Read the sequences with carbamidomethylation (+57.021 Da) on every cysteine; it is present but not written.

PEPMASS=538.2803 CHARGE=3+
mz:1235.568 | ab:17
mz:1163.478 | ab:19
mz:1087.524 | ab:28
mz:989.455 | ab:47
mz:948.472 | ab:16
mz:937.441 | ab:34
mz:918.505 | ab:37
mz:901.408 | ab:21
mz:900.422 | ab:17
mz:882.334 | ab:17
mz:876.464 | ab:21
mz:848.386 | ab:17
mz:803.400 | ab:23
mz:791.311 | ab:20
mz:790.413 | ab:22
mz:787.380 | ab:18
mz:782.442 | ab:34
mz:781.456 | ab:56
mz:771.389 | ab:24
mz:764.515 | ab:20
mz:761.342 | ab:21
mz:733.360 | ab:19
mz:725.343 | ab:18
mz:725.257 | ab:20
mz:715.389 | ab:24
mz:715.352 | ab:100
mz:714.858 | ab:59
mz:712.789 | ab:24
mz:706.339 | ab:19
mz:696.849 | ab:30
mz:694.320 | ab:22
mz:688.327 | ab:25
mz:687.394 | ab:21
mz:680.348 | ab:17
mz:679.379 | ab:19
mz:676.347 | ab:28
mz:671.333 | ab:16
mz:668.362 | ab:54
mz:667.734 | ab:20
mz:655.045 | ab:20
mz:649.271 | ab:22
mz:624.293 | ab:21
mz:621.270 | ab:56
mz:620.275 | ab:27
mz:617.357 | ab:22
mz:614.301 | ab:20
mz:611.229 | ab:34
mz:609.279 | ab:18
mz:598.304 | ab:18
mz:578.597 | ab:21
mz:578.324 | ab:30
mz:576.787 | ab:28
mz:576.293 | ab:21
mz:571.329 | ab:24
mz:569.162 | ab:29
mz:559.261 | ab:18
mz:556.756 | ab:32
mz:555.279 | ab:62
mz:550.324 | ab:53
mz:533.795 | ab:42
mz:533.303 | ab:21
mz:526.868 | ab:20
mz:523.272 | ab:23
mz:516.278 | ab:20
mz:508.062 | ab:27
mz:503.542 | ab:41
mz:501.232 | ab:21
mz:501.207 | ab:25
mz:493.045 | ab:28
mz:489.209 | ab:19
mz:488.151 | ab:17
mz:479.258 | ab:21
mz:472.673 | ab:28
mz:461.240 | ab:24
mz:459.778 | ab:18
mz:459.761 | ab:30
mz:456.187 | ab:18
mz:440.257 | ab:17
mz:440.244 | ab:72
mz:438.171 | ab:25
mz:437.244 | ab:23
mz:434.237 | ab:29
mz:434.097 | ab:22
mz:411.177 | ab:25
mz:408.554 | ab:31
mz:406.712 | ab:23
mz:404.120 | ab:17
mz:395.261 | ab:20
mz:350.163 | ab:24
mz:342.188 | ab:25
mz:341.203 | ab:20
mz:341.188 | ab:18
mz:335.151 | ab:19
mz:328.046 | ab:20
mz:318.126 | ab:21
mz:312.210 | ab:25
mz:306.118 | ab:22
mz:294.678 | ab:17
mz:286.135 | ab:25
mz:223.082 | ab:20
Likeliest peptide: ALAEYFHILDVHGK (good)
Formula: C76H113N19O20 | Calculated monoisotopic mass: 1611.8409 Da | Error: -13.5 ppm | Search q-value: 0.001
Annotated peaks:
341.188 y3
440.257 y4
555.279 y5
668.362 y6
781.456 y7
918.505 y8
459.761 y8 2+
533.303 y9 2+
714.858 y12 2+
771.389 y13 2+
706.339 y12-NH3 2+

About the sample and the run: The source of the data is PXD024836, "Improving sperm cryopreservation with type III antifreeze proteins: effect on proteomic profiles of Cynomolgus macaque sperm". Sample conditions: organism: Macaca fascicularis; material: sperm. Enzyme used for proteolysis: trypsin. Which instrument? timsTOF Pro.